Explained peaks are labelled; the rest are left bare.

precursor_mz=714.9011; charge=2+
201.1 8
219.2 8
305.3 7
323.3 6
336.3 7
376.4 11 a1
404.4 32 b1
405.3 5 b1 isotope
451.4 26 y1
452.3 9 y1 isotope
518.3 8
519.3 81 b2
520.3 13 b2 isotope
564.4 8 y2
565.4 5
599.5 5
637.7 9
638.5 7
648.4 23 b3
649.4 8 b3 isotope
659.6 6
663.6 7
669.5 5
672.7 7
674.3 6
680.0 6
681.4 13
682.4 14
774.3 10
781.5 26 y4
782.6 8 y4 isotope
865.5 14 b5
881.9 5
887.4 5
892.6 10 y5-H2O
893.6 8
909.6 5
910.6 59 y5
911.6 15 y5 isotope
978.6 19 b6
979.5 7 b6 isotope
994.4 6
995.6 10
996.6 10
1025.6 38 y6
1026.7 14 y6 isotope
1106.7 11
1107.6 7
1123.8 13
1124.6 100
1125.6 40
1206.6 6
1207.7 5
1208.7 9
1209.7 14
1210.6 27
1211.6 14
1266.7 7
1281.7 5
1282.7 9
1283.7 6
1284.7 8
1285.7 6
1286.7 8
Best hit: [iTRAQ8plex]-VDEGC[Carbamidomethyl]LK[iTRAQ8plex], probability 98%
Modifications: an iTRAQ 8-plex tag on the N-terminus, carbamidomethylation on C5 and an iTRAQ 8-plex tag on K7
Calculated monoisotopic mass: 1427.7904 Da
Explained intensity: 47%
Observed mass: 1427.788 Da
Order not shown by the fragments: G4-C5

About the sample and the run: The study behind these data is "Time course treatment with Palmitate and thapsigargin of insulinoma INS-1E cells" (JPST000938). Species sampled: Rattus rattus. Digestion was done with trypsin. The instrument was LTQ Orbitrap Velos, and the fragmentation method was CID. Fragment tolerance: 0.5 m/z.